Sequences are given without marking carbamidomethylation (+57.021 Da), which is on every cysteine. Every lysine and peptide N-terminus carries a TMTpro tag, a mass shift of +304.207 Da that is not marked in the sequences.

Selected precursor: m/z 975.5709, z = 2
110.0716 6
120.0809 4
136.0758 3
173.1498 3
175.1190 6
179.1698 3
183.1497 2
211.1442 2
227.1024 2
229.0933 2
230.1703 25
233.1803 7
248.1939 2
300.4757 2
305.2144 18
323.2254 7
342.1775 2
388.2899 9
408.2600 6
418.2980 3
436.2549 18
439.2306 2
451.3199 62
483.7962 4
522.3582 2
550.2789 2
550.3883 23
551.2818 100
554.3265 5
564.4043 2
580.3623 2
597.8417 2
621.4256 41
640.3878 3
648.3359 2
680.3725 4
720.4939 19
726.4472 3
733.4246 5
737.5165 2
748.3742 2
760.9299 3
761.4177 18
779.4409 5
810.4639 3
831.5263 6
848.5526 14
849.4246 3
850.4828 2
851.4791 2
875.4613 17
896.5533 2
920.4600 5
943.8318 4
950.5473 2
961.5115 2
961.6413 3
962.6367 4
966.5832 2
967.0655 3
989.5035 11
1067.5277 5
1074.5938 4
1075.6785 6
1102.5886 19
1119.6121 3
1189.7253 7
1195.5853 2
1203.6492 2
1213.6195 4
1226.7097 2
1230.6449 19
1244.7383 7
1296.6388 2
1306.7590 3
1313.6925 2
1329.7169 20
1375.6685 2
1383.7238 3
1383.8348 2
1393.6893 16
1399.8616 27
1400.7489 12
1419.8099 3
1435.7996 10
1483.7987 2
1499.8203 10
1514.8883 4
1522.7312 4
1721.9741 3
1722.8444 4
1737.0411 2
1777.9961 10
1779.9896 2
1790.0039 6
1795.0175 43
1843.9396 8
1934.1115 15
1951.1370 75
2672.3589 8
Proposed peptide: MDPLNNLQVAVK (prob. 99%)
Mods: only the fixed ones
Calculated mass: 1949.1265 Da
Bonds covered: 11 of 11
Protein match: AP-1 complex subunit beta-1-like isoform X1 (LOC103059713, A0A9F2REB3)
Location: 3-14
Neutral mass: 1949.127 Da
Identified fragments: {"451.3199": "y(1)", "550.3883": "y(2)", "621.4256": "y(3)", "720.4939": "y(4)", "848.5526": "y(5)", "961.6413": "y(6)", "1075.6785": "y(7)", "1189.7253": "y(8)", "1399.8616": "y(10)", "1514.8883": "y(11)", "436.2549": "b(1)", "551.2818": "b(2)", "648.3359": "b(3)", "761.4177": "b(4)", "875.4613": "b(5)", "989.5035": "b(6)", "1102.5886": "b(7)", "1230.6449": "b(8)", "1329.7169": "b(9)", "1400.7489": "b(10)", "1499.8203": "b(11)", "831.5263": "y(5)-NH3", "1213.6195": "b(8)-NH3", "1383.7238": "b(10)-NH3", "408.2600": "a(1)", "733.4246": "a(4)", "961.5115": "a(6)", "1074.5938": "a(7)", "967.0655": "prec-NH3++", "183.1497": "int. PL-CO", "211.1442": "int. PL", "229.0933": "int. NN", "342.1775": "int. LNN", "439.2306": "int. PLNN", "680.3725": "int. PLNNLQ", "305.2144": "cleaved tag"}

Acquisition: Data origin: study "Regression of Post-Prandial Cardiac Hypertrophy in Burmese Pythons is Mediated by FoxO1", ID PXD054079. This one is from Python bivittatus. Peptides were generated by digestion with trypsin. The data come from Q Exactive HF-X. Fragment m/z values are singly charged equivalents where a charge could be assigned, and as recorded otherwise.